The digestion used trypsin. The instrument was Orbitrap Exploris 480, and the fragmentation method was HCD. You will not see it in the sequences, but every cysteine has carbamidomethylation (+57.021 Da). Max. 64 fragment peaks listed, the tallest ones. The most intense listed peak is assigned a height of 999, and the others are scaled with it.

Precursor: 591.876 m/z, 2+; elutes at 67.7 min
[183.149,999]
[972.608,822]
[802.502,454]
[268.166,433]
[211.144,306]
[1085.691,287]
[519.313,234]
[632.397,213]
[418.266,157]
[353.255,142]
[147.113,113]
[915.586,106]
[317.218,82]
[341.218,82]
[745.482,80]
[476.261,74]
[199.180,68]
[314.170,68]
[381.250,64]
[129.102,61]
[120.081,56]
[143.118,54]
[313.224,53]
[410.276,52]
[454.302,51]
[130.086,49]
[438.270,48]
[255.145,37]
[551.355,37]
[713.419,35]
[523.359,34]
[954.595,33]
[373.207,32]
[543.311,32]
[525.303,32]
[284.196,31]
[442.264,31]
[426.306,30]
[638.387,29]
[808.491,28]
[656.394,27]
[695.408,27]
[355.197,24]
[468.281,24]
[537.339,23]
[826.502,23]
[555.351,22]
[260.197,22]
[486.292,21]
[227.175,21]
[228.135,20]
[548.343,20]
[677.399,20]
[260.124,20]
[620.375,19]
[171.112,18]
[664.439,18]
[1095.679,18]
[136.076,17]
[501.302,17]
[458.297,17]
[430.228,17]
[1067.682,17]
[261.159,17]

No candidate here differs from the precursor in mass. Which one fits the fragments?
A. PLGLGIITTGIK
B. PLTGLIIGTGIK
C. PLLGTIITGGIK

PLGLGIITTGIK (A). Series b and y, matched ions: 18 for A, 7 for B and 8 for C.

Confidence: confident
Assignments:
- y(1)-H2O, 129.102
- y(1)-NH3, 130.086
- internal LG-CO, 143.118
- y(1), 147.113
- internal LG, 171.112
- a(2), 183.149
- internal II-CO, 199.180
- b(2), 211.144
- internal II, 227.175
- internal GLG, 228.135
- internal TTG, 260.124
- y(2), 260.197
- b(3), 268.166
- internal LGL, 284.196
- y(3), 317.218
- internal LGLG, 341.218
- a(4), 353.255
- internal ITTG, 373.207
- b(4), 381.250
- a(5), 410.276
- y(4), 418.266
- b(5), 438.270
- y(9)++, 458.297
- y(5)-H2O, 501.302
- y(5), 519.313
- a(6), 523.359
- b(6), 551.355
- y(6), 632.397
- b(7), 664.439
- y(7), 745.482
- y(8), 802.502
- y(9), 915.586
- y(10)-H2O, 954.595
- y(10), 972.608
- y(11)-H2O, 1067.682
- y(11), 1085.691